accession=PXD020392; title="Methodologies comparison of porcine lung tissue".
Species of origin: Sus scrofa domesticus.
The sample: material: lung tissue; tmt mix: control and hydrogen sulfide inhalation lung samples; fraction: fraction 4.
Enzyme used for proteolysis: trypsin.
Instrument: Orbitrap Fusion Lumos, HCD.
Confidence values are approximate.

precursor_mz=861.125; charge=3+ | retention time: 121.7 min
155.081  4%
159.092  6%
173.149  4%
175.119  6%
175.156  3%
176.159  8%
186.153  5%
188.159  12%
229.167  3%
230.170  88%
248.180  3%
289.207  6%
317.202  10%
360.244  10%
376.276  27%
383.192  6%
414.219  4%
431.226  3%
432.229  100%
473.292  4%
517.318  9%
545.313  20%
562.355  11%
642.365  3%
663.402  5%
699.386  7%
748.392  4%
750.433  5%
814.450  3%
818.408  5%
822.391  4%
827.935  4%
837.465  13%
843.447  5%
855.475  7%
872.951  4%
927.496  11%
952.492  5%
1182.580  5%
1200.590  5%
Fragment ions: 376.276 = y1+ +K[TMT6plex], 562.355 = y2+ +W, 663.402 = y3+ +T, 750.433 = y4+ +S, 837.465 = y5+ +S, 952.492 = y6+ +D, 1182.580 = y8+ +TE, 827.935 = y10++ +K[TMT6plex]D, 317.202 = b1+ +[TMT6plex]-S, 432.229 = b2+ +D, 545.313 = b3+ +L, 642.365 = b4+ +P, 699.386 = b5+ +G, 927.496 = b7+ +LD, 872.951 = b12++, 414.219 = b2-H2O+, 289.207 = a1+, 517.318 = a3+, 155.081 = internal-PG, 383.192 = internal-DLPG, 473.292 = internal-DK[TMT6plex], 855.475 = internal-PGLDK[TMT6plex]D, 159.092 = immonium W, 230.170 = cleaved tag
Suggested sequence: [TMT6plex]-SDLPGLDK[TMT6plex]DTEDSSTWK[TMT6plex]
P(correct): 99%
Calculated mass: 2580.3528 Da
Matched intensity: 81%
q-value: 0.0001
Precursor neutral mass: 2580.353 Da